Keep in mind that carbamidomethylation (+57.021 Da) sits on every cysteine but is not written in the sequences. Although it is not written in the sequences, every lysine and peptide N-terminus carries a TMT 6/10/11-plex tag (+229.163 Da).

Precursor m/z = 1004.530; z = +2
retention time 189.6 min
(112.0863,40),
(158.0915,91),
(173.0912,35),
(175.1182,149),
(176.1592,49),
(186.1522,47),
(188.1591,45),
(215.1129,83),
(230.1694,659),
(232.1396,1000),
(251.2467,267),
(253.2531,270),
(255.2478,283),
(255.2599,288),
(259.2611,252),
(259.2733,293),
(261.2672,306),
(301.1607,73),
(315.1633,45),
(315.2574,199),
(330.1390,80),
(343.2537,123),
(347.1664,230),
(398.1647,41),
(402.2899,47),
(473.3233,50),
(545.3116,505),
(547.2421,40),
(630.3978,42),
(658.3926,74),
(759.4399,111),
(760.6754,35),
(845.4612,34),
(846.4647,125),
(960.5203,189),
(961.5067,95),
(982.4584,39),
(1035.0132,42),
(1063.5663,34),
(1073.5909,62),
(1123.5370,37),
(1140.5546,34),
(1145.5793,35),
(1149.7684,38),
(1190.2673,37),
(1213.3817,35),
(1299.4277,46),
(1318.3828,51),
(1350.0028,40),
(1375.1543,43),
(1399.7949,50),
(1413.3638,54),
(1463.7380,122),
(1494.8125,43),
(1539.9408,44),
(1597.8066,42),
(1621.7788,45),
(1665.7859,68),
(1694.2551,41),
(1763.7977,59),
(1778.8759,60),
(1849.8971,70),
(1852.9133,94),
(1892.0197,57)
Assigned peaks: 175.1182 = y1 +R, 232.1396 = y2 +G, 347.1664 = y3 +N[+0.9840], 547.2421 = y5 +AE, 1463.7380 = y14, 1665.7859 = y16 +SD, 343.2537 = b1 +L, 545.3116 = b3 +SD, 658.3926 = b4 +L, 759.4399 = b5 +T, 846.4647 = b6 +S, 960.5203 = b7 +N, 1073.5909 = b8 +L, 158.0915 = y1-NH3, 215.1129 = y2-NH3, 330.1390 = y3-NH3, 315.2574 = a1, 402.2899 = a2, 630.3978 = a4, 315.1633 = internal-SNL, 112.0863 = imm(R-NH3), 230.1694 = intact tag
Possible sequences: {"LSDLTSNLFGALAEN[+0.9840]GR": 0.99}
Theoretical neutral mass: 2007.0476 Da
Backbone bonds with an ion: 11 of 16
From protein: Oligomycin sensitivity conferral protein (MGAL_10B052237, A0A8B6F8A8)
Location: 97-113
Residues the ladder does not order: S2-D3, F9-L12, A13-E14

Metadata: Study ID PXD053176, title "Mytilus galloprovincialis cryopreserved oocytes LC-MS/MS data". Sample from Mytilus galloprovincialis. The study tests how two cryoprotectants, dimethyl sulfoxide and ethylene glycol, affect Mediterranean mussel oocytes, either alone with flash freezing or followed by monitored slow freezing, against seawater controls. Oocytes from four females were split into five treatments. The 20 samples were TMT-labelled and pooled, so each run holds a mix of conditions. Cleaved with trypsin. The mass spectrometer was LTQ Orbitrap Elite.